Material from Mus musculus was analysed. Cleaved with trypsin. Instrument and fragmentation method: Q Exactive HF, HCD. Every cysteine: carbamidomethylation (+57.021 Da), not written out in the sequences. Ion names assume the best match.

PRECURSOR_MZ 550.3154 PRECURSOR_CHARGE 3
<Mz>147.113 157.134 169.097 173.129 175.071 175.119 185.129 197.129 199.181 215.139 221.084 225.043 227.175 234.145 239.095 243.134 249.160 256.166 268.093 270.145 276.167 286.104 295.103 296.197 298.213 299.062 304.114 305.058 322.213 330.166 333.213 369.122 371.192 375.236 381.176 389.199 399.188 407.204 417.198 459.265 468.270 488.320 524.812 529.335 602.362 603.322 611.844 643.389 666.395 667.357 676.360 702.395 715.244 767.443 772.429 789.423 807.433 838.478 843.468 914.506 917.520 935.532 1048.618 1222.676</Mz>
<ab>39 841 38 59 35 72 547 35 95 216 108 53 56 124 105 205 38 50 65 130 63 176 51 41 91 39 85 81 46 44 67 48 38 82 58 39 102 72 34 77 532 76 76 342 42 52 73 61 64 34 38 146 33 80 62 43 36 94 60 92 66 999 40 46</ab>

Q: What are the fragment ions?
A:
147.113 y1
157.134 a2
169.097 PA internal
175.071 SS internal
185.129 b2
197.129 PV internal
199.181 LL-CO internal
215.139 LE-CO internal
227.175 LL internal
234.145 y2
243.134 LE internal
256.166 y5-H2O^2
270.145 PAT internal
286.104 ESS-H2O internal
296.197 PVV internal
298.213 b3
304.114 ESS internal
330.166 LES internal
333.213 y3
407.204 PATH internal
417.198 LESS internal
459.265 y9-H2O^2
468.270 y9^2
524.812 y10^2
529.335 y5
603.322 PATHPV internal
611.844 y12^2
666.395 y6
667.357 y13-H2O^2
676.360 y13^2
767.443 y7
838.478 y8
917.520 y9-H2O
935.532 y9
1048.618 y10
1222.676 y12

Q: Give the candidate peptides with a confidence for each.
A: ALLESSLPATHPVVSK
ID confidence: 99%

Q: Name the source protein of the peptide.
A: Murinoglobulin-1 (Mug1, P28665), residues 1110 to 1125; number of other genes with the same peptide: 1.

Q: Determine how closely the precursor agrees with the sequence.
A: The error is +2.9 ppm relative to the theoretical m/z of 550.3138.

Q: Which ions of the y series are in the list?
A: y1, y2, y3, y5, y6, y7, y8, y9, y10, y12 and y13.

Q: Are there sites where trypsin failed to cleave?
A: Count: 0.